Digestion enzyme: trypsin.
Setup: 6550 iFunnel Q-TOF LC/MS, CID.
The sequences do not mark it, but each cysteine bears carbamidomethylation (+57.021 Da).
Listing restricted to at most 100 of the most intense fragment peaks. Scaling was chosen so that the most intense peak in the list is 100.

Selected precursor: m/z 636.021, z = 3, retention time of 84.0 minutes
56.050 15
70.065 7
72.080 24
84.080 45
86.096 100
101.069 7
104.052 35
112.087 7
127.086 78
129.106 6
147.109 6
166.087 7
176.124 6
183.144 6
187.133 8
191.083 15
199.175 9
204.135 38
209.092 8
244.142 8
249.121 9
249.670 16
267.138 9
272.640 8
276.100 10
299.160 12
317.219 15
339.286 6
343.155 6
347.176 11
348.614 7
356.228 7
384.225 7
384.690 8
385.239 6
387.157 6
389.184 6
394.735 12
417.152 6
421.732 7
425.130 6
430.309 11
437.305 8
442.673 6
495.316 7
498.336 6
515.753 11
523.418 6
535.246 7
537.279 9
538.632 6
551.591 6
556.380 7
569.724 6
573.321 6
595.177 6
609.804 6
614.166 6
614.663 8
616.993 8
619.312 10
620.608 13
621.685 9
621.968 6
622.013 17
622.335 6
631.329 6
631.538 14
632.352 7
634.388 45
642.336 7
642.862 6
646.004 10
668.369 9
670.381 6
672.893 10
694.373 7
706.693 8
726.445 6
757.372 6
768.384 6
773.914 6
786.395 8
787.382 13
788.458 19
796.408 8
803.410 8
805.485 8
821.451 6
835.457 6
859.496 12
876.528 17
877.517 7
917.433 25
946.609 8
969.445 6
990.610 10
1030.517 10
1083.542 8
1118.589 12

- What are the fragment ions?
  72.080 [immonium V], 84.080 [immonium K-NH3], 86.096 [immonium L/I], 104.052 [immonium M], 204.135 [y2], 276.100 [int SGM], 317.219 [y3], 356.228 [int LAK(carb)], 384.690 [b8-H2O(2+)], 389.184 [int SGML], 394.735 [y7-NH3(2+)], 430.309 [y4], 495.316 [y9(2+)], 515.753 [b10(2+)], 634.388 [y6], 642.336 [b6], 768.384 [b8-H2O], 786.395 [b8], 788.458 [y7-NH3], 805.485 [y7], 859.496 [y8-NH3], 876.528 [y8], 917.433 [b9], 1030.517 [b10], 1083.542 [b11-H2O]

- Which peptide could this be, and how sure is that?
  KAEDVVSGMLAK(carb)GFILGK
Probability: 90%

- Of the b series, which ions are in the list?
  b6, b8, b9 and b10.

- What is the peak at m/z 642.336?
  Assignment for m/z 642.336: b6, i.e. the first 6 residues (KAEDVV), charge 1+.

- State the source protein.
  Protein vip1 (L484_017758, W9RDT5, Morus notabilis), residues 115 to 132.

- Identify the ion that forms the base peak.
  Assignment for m/z 86.096: immonium L/I, i.e. the immonium ion of leucine or isoleucine.